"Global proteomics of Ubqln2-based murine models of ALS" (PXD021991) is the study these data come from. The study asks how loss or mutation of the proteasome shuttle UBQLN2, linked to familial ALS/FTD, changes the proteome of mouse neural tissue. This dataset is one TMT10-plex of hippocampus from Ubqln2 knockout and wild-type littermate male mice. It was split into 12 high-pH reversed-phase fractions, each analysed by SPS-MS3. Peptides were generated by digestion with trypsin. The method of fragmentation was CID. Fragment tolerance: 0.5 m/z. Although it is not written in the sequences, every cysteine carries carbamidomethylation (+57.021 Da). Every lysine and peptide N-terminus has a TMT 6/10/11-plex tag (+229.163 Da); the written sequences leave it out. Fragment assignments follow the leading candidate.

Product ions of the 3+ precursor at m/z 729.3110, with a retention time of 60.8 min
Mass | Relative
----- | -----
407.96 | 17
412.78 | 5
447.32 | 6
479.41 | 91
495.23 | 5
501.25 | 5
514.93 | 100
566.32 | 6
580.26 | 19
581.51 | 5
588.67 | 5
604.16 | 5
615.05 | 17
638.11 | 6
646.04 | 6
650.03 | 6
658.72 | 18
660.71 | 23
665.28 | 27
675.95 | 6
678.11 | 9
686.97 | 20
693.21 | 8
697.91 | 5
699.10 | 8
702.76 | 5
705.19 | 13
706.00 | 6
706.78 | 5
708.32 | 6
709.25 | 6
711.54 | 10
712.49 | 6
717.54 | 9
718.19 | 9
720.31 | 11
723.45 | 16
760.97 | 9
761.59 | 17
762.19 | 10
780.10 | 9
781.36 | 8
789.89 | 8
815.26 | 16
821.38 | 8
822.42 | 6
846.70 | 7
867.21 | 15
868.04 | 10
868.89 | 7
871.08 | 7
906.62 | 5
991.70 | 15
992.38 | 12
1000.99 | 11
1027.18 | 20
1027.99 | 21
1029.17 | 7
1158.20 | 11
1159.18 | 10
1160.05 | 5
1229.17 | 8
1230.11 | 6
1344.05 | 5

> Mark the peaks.
479.41 b(6)++ | 514.93 b(7)++ | 580.26 b(8)++ | 604.16 b(3) | 615.05 y(10)++ | 660.71 b(9)++ | 705.19 b(4) | 706.00 b(4) iso1 | 723.45 parent-H2O+++ | 761.59 b(11)++ | 762.19 y(6)-H2O | 780.10 y(6) | 789.89 b(12)++ | 867.21 y(7) | 868.04 y(7) iso1 | 1027.18 y(8) | 1158.20 y(9) | 1159.18 y(9) iso1 | 1229.17 y(10) | 1230.11 y(10) iso1

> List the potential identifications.
CTLTHDAMCSDGLCCR
Probability: 0.99
Could also be: none in contention

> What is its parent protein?
Disintegrin and metalloproteinase domain-containing protein 11 (ADAM11, O75078, Homo sapiens), residues 477 to 492; number of other genes with the same peptide: 1.

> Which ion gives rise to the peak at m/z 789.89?
m/z 789.89, ion b(12)++, the first 12 residues (CTLTHDAMCSDG), charge 2+.

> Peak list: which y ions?
y6, y7, y8, y9 and y10.

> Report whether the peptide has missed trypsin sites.
None were missed.